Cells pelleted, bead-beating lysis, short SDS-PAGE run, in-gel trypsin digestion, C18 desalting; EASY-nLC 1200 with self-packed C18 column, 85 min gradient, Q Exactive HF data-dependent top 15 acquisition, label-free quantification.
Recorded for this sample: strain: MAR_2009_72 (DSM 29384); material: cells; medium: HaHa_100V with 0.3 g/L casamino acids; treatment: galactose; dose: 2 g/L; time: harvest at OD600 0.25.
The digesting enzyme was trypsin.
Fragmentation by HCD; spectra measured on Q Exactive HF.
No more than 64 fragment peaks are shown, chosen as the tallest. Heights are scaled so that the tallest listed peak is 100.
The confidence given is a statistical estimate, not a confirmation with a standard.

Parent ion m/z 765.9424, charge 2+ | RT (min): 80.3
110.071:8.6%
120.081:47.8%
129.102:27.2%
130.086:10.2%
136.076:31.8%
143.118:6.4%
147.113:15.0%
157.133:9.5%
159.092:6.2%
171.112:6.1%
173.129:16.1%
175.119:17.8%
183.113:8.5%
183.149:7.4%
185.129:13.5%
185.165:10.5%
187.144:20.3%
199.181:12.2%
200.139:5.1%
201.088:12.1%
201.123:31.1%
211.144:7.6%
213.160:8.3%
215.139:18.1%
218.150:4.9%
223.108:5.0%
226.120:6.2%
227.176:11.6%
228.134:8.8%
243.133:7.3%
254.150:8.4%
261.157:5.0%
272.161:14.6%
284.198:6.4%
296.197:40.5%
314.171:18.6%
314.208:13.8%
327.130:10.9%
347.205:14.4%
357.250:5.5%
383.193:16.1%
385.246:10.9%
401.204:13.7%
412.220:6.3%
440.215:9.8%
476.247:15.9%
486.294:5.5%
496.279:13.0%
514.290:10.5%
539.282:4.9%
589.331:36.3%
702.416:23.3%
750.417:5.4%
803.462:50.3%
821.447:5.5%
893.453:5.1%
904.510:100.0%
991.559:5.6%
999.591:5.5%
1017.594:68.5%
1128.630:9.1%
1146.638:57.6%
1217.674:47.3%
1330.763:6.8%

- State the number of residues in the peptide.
  Residues: 14.

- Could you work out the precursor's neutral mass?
  Multiplying (m/z − 1.00728) by 2 gives a neutral mass of 1529.870 Da.

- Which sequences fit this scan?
  LSLAELTTILETAR
Match probability: 99%
Competing matches: nothing close

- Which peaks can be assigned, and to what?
  int. LA-CO	157.133
a2	173.129
y1	175.119
b2-H2O	183.113
int. LA	185.129
int. LT-CO	187.144
int. IL-CO	199.181
int. AE	201.088
b2	201.123
int. LT	215.139
int. IL	227.176
int. EL	243.133
int. SLA-H2O	254.150
int. SLA	272.161
b3-H2O	296.197
int. LAE	314.171
b3	314.208
y3	347.205
a4	357.250
b4	385.246
int. SLAE	401.204
y4	476.247
a5	486.294
b5-H2O	496.279
b5	514.290
y5	589.331
y6	702.416
y7	803.462
y8	904.510
y9-H2O	999.591
y9	1017.594
y10-H2O	1128.630
y10	1146.638
y11	1217.674
y12	1330.763

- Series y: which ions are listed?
  y1, y3, y4, y5, y6, y7, y8, y9, y10, y11 and y12.